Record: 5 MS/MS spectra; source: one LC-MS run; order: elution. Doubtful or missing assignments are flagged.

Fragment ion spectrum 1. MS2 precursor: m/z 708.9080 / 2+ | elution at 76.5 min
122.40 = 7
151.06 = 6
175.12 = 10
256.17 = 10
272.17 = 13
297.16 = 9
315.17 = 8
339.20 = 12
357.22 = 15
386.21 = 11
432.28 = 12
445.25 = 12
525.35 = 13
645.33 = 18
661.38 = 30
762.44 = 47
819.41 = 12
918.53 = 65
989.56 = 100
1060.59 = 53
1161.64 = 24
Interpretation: AALTAAGVTGTASVVK
Reliability: 0.90
Modified residues: none
What each peak is: 256.17 -> b(3), 339.20 -> b(4)-H2O, 357.22 -> b(4), 432.28 -> y(4), 661.38 -> y(7), 762.44 -> y(8), 918.53 -> y(10), 989.56 -> y(11), 1060.59 -> y(12), 1161.64 -> y(13)

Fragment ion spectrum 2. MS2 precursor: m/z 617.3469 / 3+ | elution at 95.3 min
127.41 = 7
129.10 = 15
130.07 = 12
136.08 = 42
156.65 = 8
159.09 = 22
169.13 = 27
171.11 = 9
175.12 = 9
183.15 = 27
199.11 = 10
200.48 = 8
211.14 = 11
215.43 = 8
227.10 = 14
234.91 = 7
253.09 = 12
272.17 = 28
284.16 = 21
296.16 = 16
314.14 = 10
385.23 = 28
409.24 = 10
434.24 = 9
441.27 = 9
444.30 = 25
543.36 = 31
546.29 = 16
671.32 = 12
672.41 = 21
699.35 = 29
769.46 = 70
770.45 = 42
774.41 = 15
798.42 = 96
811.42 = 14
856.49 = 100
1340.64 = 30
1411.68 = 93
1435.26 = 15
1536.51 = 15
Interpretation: YLHDLGVPVSPEVVVAR
Reliability: 0.99
Modified residues: none
What each peak is: 136.08 -> immonium Y, 171.11 -> int. LG, 175.12 -> y(1), 199.11 -> int. PE-CO, 227.10 -> int. PE, 253.09 -> int. HD, 284.16 -> int. PVS, 314.14 -> int. SPE, 385.23 -> y(7)++, 444.30 -> y(4), 543.36 -> y(5), 672.41 -> y(6), 699.35 -> b(6), 769.46 -> y(7), 798.42 -> b(7), 856.49 -> y(8)

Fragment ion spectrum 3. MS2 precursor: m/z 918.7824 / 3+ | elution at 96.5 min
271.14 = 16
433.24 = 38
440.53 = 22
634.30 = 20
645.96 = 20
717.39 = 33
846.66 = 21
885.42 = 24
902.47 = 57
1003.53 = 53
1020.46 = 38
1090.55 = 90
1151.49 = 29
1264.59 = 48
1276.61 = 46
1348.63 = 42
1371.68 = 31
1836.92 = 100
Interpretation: LDEEAPHEVMLTIDASTGQNAVSQAK
Reliability: 0.90
Modified residues: none
What each peak is: 433.24 -> y(4), 717.39 -> y(7), 902.47 -> y(9), 1003.53 -> y(10), 1020.46 -> b(9), 1090.55 -> y(11), 1264.59 -> b(11), 1276.61 -> y(13), 1371.68 -> y(14)-H2O

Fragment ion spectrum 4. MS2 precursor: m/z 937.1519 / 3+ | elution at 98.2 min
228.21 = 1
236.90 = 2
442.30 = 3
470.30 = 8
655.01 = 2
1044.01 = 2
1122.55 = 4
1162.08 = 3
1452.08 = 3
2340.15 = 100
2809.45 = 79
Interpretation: KVEIPGVATSASPSAEVGRFFETQSSK
Reliability: 0.60
Alternatives: anything else (confidence 0.40)
What each peak is: 442.30 -> a(4), 470.30 -> b(4), 1044.01 -> y(20)++, 1162.08 -> y(23)-NH3++, 2340.15 -> y(23), 2809.45 -> parent

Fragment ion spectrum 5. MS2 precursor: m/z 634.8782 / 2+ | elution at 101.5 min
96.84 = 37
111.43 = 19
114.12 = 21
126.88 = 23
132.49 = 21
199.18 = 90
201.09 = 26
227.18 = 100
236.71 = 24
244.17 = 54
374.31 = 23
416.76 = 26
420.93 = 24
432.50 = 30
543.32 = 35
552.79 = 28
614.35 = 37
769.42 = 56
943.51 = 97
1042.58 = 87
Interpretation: LLVSELAGIEPK
Reliability: 0.90
Modified residues: none
What each peak is: 199.18 -> a(2), 227.18 -> b(2), 244.17 -> y(2), 543.32 -> y(5), 614.35 -> y(6), 943.51 -> y(9), 1042.58 -> y(10)

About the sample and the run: Material from Salmonella enterica subsp. enterica serovar Typhimurium str. 14028S was analysed. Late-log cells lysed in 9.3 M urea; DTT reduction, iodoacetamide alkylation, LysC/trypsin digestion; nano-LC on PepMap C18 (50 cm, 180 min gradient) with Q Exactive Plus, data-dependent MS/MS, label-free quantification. Conditions of this sample: strain: 14028s (NCTC 12023); genotype: wild type; material: whole cell lysate; treatment: growth temperature 20 °C; medium: LB medium. Digestion: trypsin.